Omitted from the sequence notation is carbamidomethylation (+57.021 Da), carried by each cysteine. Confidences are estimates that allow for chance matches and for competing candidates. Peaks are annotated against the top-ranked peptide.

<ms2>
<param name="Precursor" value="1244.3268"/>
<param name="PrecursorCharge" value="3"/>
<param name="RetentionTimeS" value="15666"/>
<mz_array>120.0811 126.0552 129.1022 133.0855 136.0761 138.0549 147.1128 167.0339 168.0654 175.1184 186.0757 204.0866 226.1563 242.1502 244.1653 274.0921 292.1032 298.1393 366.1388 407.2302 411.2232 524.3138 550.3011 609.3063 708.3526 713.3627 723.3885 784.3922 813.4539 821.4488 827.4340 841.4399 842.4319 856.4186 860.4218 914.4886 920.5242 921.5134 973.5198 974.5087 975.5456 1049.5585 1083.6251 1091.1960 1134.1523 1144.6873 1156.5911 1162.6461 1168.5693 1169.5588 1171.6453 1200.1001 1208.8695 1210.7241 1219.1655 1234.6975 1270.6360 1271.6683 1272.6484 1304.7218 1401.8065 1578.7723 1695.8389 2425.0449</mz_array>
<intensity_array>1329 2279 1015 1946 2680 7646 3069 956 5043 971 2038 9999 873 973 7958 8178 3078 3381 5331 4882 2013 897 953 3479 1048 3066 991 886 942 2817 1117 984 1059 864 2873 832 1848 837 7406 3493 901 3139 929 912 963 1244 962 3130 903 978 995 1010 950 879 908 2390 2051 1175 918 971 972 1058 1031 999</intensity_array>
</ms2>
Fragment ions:
120.08,immonium F
129.10,y1-18
136.08,immonium Y
147.11,y1
226.16,y2-18
244.17,y2
298.14,int(PEA)
407.23,y3
411.22,int(LPEA)
550.30,b5
609.31,y5
713.36,b6
784.39,b14(2+)
821.45,y7
842.43,b7-18
860.42,b7
920.52,y8
973.52,b8
1049.56,y9
1162.65,y10
1270.64,b11
1304.72,y12
1695.84,y15
Assignment: EHVLAYFLPEAPAELLQIFDEAALEVVLAMYPK picked at isotope +1
Posterior probability: 0.90
Mods: none
Elemental formula: C177H269N37O49S
Calculated mass: 3728.9416 Da
Share of listed intensity explained: 43%
Species: Homo sapiens
Order taken from the database: E1-A5, P9-A11, P12-E14, L15-I18, F19-E21, V27-L28, A29-M30

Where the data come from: The sample originates from Homo sapiens. Experimental condition: material: cell line; strain: KURAMOCHI. The peptides come from proteins digested with trypsin. The fragments were produced by HCD.